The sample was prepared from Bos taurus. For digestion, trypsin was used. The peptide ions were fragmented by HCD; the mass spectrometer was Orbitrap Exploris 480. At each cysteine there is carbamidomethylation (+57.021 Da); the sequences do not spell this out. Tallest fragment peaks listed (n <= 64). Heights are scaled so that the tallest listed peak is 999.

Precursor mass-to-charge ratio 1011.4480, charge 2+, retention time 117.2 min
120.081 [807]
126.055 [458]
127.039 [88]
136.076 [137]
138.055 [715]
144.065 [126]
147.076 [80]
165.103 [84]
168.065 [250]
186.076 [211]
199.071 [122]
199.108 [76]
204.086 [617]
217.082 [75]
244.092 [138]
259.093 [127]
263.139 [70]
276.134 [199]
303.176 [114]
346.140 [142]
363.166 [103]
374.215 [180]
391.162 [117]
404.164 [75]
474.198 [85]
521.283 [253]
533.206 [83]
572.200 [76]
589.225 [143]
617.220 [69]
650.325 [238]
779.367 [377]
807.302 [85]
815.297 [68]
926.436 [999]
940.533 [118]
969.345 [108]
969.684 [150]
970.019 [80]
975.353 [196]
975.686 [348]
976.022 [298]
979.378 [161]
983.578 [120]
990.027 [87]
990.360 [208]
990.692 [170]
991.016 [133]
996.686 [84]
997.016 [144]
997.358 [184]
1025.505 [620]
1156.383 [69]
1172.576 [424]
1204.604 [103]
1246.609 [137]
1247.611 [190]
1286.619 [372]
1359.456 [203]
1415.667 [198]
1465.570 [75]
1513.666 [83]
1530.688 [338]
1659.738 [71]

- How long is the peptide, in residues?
  It has 16 residues.

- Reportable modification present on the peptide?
  No, none.

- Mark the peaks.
  147.076 [y1 +Q], 303.176 [y2 +R], 374.215 [y3 +A], 521.283 [y4 +F], 650.325 [y5 +E], 779.367 [y6 +E], 926.436 [y7 +F], 1025.505 [y8 +V], 1172.576 [y9 +F], 1286.619 [y10 +N], 1415.667 [y11 +E], 1530.688 [y12 +D], 217.082 [b2 +ES], 1513.666 [y12-NH3], 199.071 [b2-H2O], 346.140 [b3-H2O], 474.198 [b4-H2O], 589.225 [b5-H2O], 979.378 [b8-H2O], 244.092 [internal QD], 259.093 [internal EE], 276.134 [internal FQ], 363.166 [internal SFQ], 391.162 [internal FQD], 120.081 [immonium F]

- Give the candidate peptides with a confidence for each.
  {"ESFQDENFVFEEFARQ": 0.99}

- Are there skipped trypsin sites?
  1, after R15.